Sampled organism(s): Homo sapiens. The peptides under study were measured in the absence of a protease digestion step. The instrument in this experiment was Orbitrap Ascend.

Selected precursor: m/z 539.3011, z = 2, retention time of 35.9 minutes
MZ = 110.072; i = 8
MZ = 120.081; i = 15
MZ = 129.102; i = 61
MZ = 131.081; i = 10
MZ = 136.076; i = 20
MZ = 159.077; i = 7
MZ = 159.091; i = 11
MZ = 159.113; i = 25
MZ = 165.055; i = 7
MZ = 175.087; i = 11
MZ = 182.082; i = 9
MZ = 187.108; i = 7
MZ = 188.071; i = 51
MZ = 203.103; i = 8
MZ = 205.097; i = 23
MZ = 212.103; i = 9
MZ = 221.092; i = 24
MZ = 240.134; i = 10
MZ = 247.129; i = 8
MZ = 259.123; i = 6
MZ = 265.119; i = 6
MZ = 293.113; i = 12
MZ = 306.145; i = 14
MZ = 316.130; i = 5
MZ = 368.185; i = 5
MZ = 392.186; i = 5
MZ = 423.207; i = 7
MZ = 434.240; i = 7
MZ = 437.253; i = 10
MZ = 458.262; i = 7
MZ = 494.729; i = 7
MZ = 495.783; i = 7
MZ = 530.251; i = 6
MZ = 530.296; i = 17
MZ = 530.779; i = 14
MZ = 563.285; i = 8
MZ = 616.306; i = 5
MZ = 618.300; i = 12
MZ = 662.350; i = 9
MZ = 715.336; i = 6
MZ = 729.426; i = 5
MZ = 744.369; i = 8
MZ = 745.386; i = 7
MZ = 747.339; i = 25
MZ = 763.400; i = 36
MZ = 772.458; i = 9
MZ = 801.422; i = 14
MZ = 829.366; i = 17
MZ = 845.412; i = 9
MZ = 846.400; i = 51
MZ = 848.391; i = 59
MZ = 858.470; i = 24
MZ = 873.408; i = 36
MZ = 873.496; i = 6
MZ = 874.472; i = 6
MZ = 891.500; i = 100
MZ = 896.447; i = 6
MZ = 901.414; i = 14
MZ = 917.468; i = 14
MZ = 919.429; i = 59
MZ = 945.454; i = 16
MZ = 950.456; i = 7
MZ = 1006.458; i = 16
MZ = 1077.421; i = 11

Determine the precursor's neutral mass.
1076.588 Da = 2 × (m/z − 1.00728).

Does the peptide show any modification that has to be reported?
No modifications to list.

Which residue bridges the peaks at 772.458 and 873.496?
A difference of 101.038 is observed; it matches threonine (T), residue mass 101.048.

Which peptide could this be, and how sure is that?
  SVKTVEKTW (very strong)

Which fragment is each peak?
y1 205.097
y2 306.145
y3 434.240
y4 563.285
y5 662.350
y6 763.400
y7 891.500
y8 2+ 495.783
b2 187.108
b7 772.458
b8 873.496
b8 2+ 437.253
y6-H2O 745.386
y7-NH3 874.472
a2 159.113
prec-H2O 2+ 530.296
internal KTVE 458.262
W immonium 159.091
Probably mixed in: ASATERQEW/2 at m/z 539.25, with b2 159.077, b6 616.306, y4 618.300, b7 744.369, y5 747.339, y6 848.391, b8 873.408, y7 919.429, y8 1006.458